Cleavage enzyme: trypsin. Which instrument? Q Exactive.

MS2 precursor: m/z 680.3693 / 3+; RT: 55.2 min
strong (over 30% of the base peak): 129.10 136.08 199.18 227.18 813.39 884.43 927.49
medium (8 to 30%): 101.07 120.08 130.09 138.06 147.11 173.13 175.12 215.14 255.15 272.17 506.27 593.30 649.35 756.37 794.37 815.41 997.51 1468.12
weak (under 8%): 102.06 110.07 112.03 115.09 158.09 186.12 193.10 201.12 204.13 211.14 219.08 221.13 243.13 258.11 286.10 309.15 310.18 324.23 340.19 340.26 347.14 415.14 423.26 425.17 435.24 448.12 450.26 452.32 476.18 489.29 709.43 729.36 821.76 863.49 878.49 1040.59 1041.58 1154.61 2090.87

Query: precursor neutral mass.
Result 2038.086 Da; calc: (m/z − 1.00728) × 3.

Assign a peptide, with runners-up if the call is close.
ILLLESSEEFTKPELYK
Estimated confidence: very high

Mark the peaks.
147.11,y1
310.18,y2
423.26,y3
649.35,y5
878.49,y7
1154.61,y9
729.36,y12++
227.18,b2
340.26,b3
129.10,y1-H2O
130.09,y1-NH3
199.18,a2
102.06,immonium E
120.08,immonium F
136.08,immonium Y

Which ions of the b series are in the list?
b2 and b3.

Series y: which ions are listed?
y1, y2, y3, y5, y7, y9 and y12.

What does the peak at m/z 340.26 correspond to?
m/z 340.26 corresponds to b3, i.e. the first 3 residues (ILL), charge 1+.